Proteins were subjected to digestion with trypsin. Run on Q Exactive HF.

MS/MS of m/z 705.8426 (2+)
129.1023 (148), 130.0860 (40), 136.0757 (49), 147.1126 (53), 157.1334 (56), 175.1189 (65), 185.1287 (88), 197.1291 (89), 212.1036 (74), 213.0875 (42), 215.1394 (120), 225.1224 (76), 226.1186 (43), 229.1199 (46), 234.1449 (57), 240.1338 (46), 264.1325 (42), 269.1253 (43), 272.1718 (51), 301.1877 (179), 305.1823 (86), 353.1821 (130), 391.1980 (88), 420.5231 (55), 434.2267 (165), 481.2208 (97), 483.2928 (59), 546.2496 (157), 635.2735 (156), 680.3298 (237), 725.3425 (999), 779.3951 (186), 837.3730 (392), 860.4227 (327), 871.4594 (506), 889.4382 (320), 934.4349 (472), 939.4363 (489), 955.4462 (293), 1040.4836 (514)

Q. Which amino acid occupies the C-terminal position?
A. Lysine, K.

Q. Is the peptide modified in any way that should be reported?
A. None.

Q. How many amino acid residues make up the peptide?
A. Residues: 12.

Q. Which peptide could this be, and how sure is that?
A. ELQTDVYQEASK
Conf.: very high, 99%
Also possible: none

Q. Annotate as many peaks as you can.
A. 129.1023 -> y1-H2O, 130.0860 -> y1-NH3, 136.0757 -> imm(Y), 147.1126 -> y1, 215.1394 -> a2, 225.1224 -> b2-H2O, 234.1449 -> y2, 305.1823 -> y3, 353.1821 -> b3-H2O, 391.1980 -> internal VYQ, 434.2267 -> y4, 725.3425 -> y6, 939.4363 -> y8, 1040.4836 -> y9

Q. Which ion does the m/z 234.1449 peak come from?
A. m/z 234.1449 corresponds to y2, i.e. the last 2 residues (SK), charge 1+.

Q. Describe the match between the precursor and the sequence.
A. Calc. m/z 705.8410, error +2.3 ppm.